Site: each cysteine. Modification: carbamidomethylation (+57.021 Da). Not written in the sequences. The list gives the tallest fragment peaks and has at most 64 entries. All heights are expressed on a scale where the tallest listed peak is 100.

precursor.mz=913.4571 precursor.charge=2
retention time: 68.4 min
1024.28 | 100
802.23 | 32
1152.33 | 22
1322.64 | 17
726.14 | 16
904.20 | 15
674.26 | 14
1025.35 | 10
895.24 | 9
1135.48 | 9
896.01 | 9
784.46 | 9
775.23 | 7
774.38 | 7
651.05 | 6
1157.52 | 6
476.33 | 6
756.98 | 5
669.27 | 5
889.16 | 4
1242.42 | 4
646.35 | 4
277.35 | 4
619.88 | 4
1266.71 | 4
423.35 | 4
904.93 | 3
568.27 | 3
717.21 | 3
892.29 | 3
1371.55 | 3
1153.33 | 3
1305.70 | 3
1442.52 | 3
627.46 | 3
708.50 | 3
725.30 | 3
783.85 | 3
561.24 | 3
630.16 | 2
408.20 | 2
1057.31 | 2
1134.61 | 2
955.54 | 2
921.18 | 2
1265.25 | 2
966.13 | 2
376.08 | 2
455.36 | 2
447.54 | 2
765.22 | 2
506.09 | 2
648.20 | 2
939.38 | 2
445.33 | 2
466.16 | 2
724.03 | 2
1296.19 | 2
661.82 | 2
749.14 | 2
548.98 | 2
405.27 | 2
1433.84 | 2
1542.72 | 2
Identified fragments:
y9: 1024.28
b7: 802.23
y10: 1152.33
y12: 1322.64
y13^2+: 726.14
parent-H2O^2+: 904.20
b6: 674.26
y9 isotope: 1025.35
y10-NH3: 1135.48
b7-H2O: 784.46
a7: 774.38
a6: 646.35
y10 isotope: 1153.33
b13-NH3: 1442.52
b5: 561.24
b3: 376.08
b14-H2O: 1542.72
Call: FEVQGLQPNGEEMTLK[Label:13C(6)] - 0.90
Modified residues: a heavy SILAC label on K16; Calculated monoisotopic mass: 1824.9023 Da; Backbone bonds with an ion: 5 of 15; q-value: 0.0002; Organism: Mus musculus

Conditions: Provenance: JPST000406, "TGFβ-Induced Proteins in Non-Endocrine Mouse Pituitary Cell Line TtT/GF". The sample was prepared from Mus musculus. Digestion: trypsin. The instrument was LTQ Orbitrap. Fragments were measured at unit resolution, so match them within 0.5 m/z.